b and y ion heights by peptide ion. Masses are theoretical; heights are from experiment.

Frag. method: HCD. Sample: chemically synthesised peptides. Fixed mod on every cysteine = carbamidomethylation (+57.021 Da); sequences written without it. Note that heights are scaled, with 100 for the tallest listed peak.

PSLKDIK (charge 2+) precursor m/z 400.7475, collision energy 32
147.1128 73 y1
185.0921 30 b2
260.1969 100 y2
271.1526 2 b5++
298.1761 9 b3
352.2211 4 y6++
375.2238 24 y3
426.2711 5 b4
503.3188 18 y4
541.2980 39 b5
616.4028 21 y5
654.3821 4 b6
703.4349 65 y6

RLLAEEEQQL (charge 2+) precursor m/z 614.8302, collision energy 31
132.1019 10 y1
260.1605 17 y2
270.1924 4 b2
356.7030 6 b6++
383.2765 28 b3
421.2243 10 b7++
454.3136 24 b4
549.2829 8 b9++
583.3562 58 b5
712.3988 90 b6
841.4414 100 b7
969.5000 90 b8
1097.5586 17 b9

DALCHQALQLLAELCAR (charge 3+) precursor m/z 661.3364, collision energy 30
175.1190 4 y1
187.0713 3 b2
246.1561 4 y2
300.1554 1 b3
398.6740 8 b7++
406.1867 14 y3
455.2160 11 b8++
519.2453 42 b9++
575.7873 18 b10++
632.3293 2 b11++
648.3134 41 y5
667.8479 2 b12++
719.3505 100 y6
725.3035 7 b6
796.3406 23 b7
832.4346 41 y7
909.4247 23 b8
945.5186 19 y8
1037.4833 32 b9
1073.5771 5 y9
1150.5674 15 b10

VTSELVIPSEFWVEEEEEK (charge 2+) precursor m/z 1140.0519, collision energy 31
147.1128 2 y1
201.1234 9 b2
276.1554 4 y2
405.1980 2 y3
417.1980 17 b4
530.2820 59 b5
534.2406 7 y4
629.3505 26 b6
663.2832 10 y5
742.4345 5 b7
769.3383 3 y12++
792.3257 21 y6
825.8803 2 y13++
891.3942 15 y7
1077.4735 12 y8
1224.5419 9 y9
1353.5845 3 y10
1440.6166 6 y11
1537.6693 100 y12
1650.7534 21 y13
1749.8218 7 y14

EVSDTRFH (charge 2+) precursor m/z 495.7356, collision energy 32
156.0768 22 y1
229.1183 9 b2
280.6506 18 y4++
303.1452 6 y2
338.1641 4 y5++
381.6801 24 y6++
431.2143 5 y7++
459.2463 6 y3
560.2939 65 y4
675.3209 20 y5
688.3260 3 b6
762.3529 100 y6
861.4213 4 y7

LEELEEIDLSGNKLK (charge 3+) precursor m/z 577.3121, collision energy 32
147.1128 12 y1
243.1339 100 b2
260.1969 8 y2
323.6978 6 y6++
372.1765 52 b3
380.2398 8 y7++
388.2918 5 y3
437.7533 7 y8++
485.2606 7 b4
494.2953 8 y9++
502.3347 4 y4
558.8166 10 y10++
559.3562 22 y5
623.3379 20 y11++
646.3882 50 y6
679.8799 20 y12++
743.3458 9 b6
744.4012 29 y13++
759.4723 24 y7
808.9225 18 y14++
874.4993 47 y8
971.4568 3 b8
987.5833 19 y9
1116.6259 15 y10
1245.6685 10 y11
1358.7526 2 y12

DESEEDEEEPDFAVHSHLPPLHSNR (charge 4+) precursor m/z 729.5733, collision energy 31
175.1190 9 y1
245.0768 47 b2
332.1089 9 b3
376.1939 4 y3
410.7249 75 y7++
461.1514 11 b4
513.2528 9 y4
579.3123 3 y10++
608.6482 21 y16+++
647.8418 14 y11++
697.3760 5 y12++
723.3896 23 y6
732.8946 11 y13++
806.4288 16 y14++
820.4424 78 y7
863.9423 9 y15++
912.4686 100 y16++
933.5265 9 y8
976.9899 18 y17++
1041.5112 23 y18++
1070.5853 8 y9
1106.0325 4 y19++
1157.6174 5 y10
1163.5460 10 y20++

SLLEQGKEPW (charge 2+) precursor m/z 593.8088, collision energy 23
201.1234 56 b2
205.0972 8 y1
302.1499 100 y2
314.2074 30 b3
443.2500 23 b4
491.7638 17 b9++
493.7507 45 y8++
559.2875 10 y4
571.3086 11 b5
616.3090 42 y5
744.3675 41 y6
756.4250 12 b7
873.4101 53 y7
885.4677 90 b8
986.4942 38 y8

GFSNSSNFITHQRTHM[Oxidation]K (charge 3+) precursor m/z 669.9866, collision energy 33
147.1128 13 y1
205.0972 87 b2
292.1292 25 b3
294.1482 24 y2
431.2071 5 y3
477.2403 11 y7++
527.7642 20 y8++
532.2548 3 y4
584.3062 20 y9++
657.8404 24 y10++
660.8020 4 b12++
688.3559 13 y5
714.8619 28 y11++
758.3779 48 y12++
801.8939 66 y13++
816.4145 19 y6
858.9153 38 y14++
902.4314 100 y15++
953.4734 17 y7
1054.5211 31 y8
1167.6051 10 y9

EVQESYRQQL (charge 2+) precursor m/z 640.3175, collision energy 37
229.1183 6 b2
357.1768 7 b3
544.3202 41 y4
707.3835 43 y5
794.4155 100 y6
923.4581 84 y7
1051.5167 58 y8